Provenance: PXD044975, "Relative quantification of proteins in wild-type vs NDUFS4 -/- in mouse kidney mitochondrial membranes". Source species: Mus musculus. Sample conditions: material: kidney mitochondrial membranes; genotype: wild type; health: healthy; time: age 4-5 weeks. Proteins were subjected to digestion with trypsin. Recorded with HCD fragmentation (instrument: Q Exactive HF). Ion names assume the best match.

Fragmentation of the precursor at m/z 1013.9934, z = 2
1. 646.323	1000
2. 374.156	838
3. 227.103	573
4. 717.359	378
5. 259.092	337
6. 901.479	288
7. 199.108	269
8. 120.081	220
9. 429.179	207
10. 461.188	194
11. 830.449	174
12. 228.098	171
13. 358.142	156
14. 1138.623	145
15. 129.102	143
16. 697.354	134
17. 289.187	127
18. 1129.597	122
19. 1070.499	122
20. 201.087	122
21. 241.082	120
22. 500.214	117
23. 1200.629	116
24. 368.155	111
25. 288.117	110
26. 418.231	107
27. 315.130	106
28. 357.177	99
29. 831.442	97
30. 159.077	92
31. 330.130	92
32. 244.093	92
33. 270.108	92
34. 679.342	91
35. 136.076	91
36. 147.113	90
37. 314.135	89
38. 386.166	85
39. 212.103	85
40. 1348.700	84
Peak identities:
y1 +K 147.113
y3 +AA 289.187
y4 +E 418.231
y6 +PM 646.323
y7 +A 717.359
y8 +L 830.449
y9 +A 901.479
y11 +DI 1129.597
y12 +A 1200.629
y1-H2O 129.102
b3-H2O 228.098
b4-H2O 315.130
b5-H2O 386.166
int SAE-H2O 270.108
int SAE 288.117
int PME 358.142
int APME 429.179
int PMEAA 500.214
immonium F 120.081
Peptide: SSASAEFFADIALAPMEAAK [good, 90%]
Modifications: none | Formula: C90H139N21O30S | Precursor error: +0.2 ppm | Share of listed intensity explained: 50% | Bond coverage: 9 of 19 | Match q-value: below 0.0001 | Protein: Solute carrier family 25 member 3 (Slc25a3, Q8VEM8) | Protein positions: 163-182 | Species: Mus musculus | Measured neutral mass: 2025.972 Da | Order not shown by the fragments: S1-F8, D10-I11, P15-M16